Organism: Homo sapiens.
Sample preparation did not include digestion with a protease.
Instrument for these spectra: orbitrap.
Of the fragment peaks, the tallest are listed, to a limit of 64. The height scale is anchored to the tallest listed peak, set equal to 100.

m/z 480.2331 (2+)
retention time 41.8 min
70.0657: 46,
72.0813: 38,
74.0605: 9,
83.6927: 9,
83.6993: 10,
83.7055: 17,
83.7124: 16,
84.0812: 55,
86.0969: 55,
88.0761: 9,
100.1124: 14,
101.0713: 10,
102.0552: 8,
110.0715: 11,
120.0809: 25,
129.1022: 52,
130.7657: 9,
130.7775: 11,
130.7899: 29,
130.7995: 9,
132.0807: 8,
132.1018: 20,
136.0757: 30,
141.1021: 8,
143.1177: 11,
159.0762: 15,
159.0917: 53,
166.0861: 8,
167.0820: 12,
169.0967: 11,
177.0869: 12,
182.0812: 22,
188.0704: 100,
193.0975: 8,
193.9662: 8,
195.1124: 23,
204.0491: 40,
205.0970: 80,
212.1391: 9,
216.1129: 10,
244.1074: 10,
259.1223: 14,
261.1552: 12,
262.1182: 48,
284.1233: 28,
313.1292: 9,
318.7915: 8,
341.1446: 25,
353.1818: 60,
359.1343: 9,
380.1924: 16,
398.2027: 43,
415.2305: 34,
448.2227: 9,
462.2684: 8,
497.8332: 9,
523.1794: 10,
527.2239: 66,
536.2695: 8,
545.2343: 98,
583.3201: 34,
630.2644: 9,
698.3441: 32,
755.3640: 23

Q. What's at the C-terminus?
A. W, tryptophan.

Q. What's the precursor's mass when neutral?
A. The m/z less the proton mass (1.00728), all multiplied by 2, is 958.452 Da.

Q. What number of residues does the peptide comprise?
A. 9 residues long.

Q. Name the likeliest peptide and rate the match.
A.
1. KSAQPADGW (0.99)

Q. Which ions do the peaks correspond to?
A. 70.0657 immonium P, 84.0812 immonium K-NH3, 101.0713 immonium Q, 159.0917 immonium W, 205.0970 y1, 244.1074 y2-H2O, 262.1182 y2, 284.1233 PAD internal, 341.1446 PADG internal, 359.1343 y3-H2O, 398.2027 b4-NH3, 415.2305 b4, 527.2239 y5-H2O, 545.2343 y5, 583.3201 b6, 698.3441 b7, 755.3640 b8

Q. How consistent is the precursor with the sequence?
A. We calculate m/z 480.2327, so the error is +0.8 ppm.

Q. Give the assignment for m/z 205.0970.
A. Peak at m/z 205.0970, assigned y1: the last residue (W), charge 1+.